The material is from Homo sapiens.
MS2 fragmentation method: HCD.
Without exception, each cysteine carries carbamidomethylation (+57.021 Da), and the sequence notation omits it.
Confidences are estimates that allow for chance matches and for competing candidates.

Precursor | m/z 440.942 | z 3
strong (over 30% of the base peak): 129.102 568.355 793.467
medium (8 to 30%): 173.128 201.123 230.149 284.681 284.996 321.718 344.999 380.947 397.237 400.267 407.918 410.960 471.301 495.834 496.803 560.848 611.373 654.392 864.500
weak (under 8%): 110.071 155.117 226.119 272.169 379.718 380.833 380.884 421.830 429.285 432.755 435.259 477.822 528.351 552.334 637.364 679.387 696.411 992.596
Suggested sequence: VTKKAPQPAKPR - very high
Modifications: none
Elemental formula: C59H105N19O15
Calculated mass: 1319.8038 Da
Bonds covered: 10 of 11
From protein: Protein deacetylase HDAC6 (HDAC6, Q9UBN7)
Peak labels: 173.128 (a2); 201.123 (b2); 226.119 (internal PQ); 230.149 (internal TK); 272.169 (y2); 284.681 (y5^2); 397.237 (y7^2); 400.267 (y3); 407.918 (y11^3); 432.755 (y8^2); 471.301 (y4); 496.803 (y9^2); 528.351 (b5); 552.334 (y10-NH3^2); 560.848 (y10^2); 568.355 (y5); 611.373 (y11^2); 679.387 (y6-NH3); 696.411 (y6); 793.467 (y7); 864.500 (y8); 992.596 (y9)